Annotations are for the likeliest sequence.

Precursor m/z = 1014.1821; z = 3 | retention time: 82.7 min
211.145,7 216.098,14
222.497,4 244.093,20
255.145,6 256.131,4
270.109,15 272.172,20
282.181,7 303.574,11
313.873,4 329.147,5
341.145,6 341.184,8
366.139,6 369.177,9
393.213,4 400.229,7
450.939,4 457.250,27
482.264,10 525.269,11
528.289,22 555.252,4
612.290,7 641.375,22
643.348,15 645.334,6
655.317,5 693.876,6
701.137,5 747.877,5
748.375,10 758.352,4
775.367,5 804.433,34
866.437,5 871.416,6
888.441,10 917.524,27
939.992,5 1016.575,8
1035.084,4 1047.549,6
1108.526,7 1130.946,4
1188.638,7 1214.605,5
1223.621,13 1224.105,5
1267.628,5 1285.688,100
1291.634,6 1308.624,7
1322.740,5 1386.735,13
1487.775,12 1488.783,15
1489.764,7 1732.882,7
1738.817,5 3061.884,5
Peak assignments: 1285.688 = y12; 804.433 = y7; 457.250 = y4; 917.524 = y8; 528.289 = y5; 641.375 = y6; 244.093 = b2; 272.172 = y2; 1488.783 = y14 iso1; 270.109 = internal PGD; 643.348 = y12^2; 216.098 = a2; 1386.735 = y13; 1487.775 = y14; 525.269 = b5; 888.441 = b8; 482.264 = internal PGDVL; 369.177 = internal PGDV; 1016.575 = y9; 282.181 = internal PLA; 1308.624 = b12; 1108.526 = b10; 211.145 = internal PL; 612.290 = b6; 1732.882 = y17; 400.229 = y3; 1188.638 = y11; 871.416 = b8-17; 255.145 = y2-17; 1291.634 = b12-17; 693.876 = y13^2; 341.145 = b3; 1738.817 = b17-17; 775.367 = b7; 256.131 = y5-17^2
Proposed sequence: NEPLASYLGYTVSSATTPGDVLYIAGQPR
Match confidence: 99%
Also possible: none
Mods: none
Monoisotopic mass: 3039.5189 Da
Precursor mass error: +1.8 ppm
Share of listed intensity explained: 76%
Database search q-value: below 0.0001
Protein match: Integrin alpha-1 (ITGA1, F1MMN6)
Taxon: Bos taurus
Observed mass: 3039.524 Da
Residues the ladder does not order: N1-E2, L4-A5, G9-Y10, T11-V12, S13-A15, G19-D20, P28-R29

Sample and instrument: Source species: Bos taurus. Sample conditions: strain: German Holstein; material: kidney cortex and medulla; medium: total mixed ration, 15% crude protein. The peptides come from proteins digested with trypsin. Data acquired on Q Exactive HF.